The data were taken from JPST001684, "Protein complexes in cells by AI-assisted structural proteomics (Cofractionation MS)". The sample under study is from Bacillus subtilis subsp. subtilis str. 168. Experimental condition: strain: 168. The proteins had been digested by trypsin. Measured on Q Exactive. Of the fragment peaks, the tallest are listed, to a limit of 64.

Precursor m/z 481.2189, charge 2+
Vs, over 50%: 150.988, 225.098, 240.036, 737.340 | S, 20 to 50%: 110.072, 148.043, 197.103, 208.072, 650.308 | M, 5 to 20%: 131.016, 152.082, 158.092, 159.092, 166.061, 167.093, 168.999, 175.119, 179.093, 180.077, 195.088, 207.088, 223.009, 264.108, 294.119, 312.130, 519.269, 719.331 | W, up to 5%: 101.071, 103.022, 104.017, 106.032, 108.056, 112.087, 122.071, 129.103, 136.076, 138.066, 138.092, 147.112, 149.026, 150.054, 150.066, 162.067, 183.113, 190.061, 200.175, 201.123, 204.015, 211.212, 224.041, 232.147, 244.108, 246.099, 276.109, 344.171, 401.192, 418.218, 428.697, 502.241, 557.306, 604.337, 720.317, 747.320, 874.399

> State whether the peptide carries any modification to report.
No modifications to list.

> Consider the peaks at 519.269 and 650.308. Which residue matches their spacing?
For a gap of 131.039, the match is methionine (M), with residue mass 131.040.

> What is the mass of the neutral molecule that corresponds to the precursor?
Neutral mass: 960.423 Da; formula: (m/z − 1.00728) × 2.

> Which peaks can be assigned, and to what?
175.119 y1, 418.218 y3, 519.269 y4, 650.308 y5, 737.340 y6, 874.399 y7, 225.098 b2, 312.130 b3, 158.092 y1-NH3, 344.171 y2-NH3, 401.192 y3-NH3, 502.241 y4-NH3, 719.331 y6-H2O, 720.317 y6-NH3, 428.697 y7-H2O++, 207.088 b2-H2O, 294.119 b3-H2O, 197.103 a2, 244.108 int(GW), 110.072 Imm-H, 112.087 Imm-R-NH3, 159.092 Imm-W

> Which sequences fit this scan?
SHSMTGWR
Certainty: 0.99
Lower-ranked matches: none in contention

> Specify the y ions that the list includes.
y1, y3, y4, y5, y6 and y7.

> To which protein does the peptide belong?
Probable N-acetyl-LL-diaminopimelate aminotransferase (dapX, P16524), residues 232 to 239; it is shared, with other genes numbering 1.

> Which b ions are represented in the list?
b2 and b3.

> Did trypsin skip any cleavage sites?
Zero missed sites.